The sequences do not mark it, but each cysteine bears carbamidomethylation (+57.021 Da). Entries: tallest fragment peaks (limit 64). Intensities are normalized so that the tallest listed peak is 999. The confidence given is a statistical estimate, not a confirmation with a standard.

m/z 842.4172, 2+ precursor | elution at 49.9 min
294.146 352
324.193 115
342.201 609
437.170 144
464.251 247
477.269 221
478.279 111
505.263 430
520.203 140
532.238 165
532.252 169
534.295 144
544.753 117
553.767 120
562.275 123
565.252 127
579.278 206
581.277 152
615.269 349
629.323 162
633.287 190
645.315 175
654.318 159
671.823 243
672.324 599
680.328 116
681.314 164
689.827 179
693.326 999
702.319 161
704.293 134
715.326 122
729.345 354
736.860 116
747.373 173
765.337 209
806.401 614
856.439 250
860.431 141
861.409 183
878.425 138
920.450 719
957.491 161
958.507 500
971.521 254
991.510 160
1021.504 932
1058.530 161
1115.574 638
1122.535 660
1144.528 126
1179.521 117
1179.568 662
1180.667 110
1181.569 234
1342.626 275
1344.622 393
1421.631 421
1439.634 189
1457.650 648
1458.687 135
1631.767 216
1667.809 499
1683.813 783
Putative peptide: IIDYGTTNINDAVM[Oxidation]K (0.99)
Mods: oxidation on M14; Molecular formula: C72H118N18O26S; Calculated monoisotopic mass: 1682.8185 Da; Error: +0.8 ppm; Bond coverage: 11 of 14; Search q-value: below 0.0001; Observed mass: 1682.820 Da; Stretches of unproven order: A12-V13, M14-K15
Fragment matches: 294.146 [y2] | 324.193 [b3-18] | 342.201 [b3] | 464.251 [y4] | 477.269 [a4] | 505.263 [b4] | 579.278 [y5] | 581.277 [y11-18(2+)] | 629.323 [y6-64] | 645.315 [b6-18] | 671.823 [y12(2+)] | 693.326 [y6] | 729.345 [y13(2+)] | 806.401 [y7] | 860.431 [b8-18] | 861.409 [b8-17] | 878.425 [b8] | 920.450 [y8] | 957.491 [y9-64] | 991.510 [b9] | 1021.504 [y9] | 1122.535 [y10] | 1179.568 [y11] | 1342.626 [y12] | 1439.634 [y13-18] | 1457.650 [y13] | 1683.813 [precursor]

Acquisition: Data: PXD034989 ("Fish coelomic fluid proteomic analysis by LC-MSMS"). The protease here was trypsin. Instrument for these spectra: timsTOF Pro.